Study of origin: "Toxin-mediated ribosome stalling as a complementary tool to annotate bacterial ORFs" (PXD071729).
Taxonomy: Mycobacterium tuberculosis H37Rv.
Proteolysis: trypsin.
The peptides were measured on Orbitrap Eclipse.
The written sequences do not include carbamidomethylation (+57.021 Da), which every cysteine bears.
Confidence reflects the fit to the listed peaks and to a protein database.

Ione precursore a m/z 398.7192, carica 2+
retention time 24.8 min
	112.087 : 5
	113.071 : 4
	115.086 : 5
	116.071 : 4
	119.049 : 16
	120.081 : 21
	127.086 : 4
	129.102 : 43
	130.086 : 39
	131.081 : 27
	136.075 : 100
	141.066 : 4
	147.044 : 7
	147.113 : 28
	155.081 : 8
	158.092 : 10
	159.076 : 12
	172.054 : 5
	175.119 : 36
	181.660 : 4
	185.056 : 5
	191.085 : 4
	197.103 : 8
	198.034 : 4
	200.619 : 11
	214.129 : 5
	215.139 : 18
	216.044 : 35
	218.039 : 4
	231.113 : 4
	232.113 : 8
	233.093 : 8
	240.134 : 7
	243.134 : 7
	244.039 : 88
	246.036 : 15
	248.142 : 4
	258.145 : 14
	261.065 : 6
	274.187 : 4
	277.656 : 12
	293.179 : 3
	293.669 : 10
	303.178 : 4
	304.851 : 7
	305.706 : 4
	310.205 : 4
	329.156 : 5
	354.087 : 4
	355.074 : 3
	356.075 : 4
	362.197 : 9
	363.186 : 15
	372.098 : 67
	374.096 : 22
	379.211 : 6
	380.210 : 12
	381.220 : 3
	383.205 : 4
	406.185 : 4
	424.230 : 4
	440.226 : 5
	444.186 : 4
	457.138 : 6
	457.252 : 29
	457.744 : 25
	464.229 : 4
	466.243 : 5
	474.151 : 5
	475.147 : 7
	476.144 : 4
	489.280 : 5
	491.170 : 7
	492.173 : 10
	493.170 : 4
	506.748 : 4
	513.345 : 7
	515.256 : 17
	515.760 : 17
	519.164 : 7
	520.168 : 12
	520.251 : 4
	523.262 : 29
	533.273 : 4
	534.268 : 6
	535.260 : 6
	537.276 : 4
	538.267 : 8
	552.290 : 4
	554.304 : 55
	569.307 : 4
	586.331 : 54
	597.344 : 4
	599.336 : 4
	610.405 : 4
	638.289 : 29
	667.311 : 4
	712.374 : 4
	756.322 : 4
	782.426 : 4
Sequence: IEPGPGAR
Probability: 99%
Mods: none
Chemical formula: C34H57N11O11
Calculated mass: 795.4239 Da
Source protein: 3-phosphoshikimate 1-carboxyvinyltransferase (aroA, P9WPY5)
Organism: Mycobacterium tuberculosis
Order not fixed by the main ion series: I1-E2, G6-A7
Assignments:
112.087	imm. R-17
158.092	y1-17
175.119	y1
200.619	y4(2+)
215.139	a2
243.134	b2
277.656	y6(2+)
303.178	y3
383.205	y4-17
440.226	y5-17
457.252	y5
533.273	b6-18
537.276	y6-17
554.304	y6
Looks chimeric with: SADGSFGR [z=2] - b2 159.076, y3 379.211, y4 466.243, y5 523.262, y6 638.289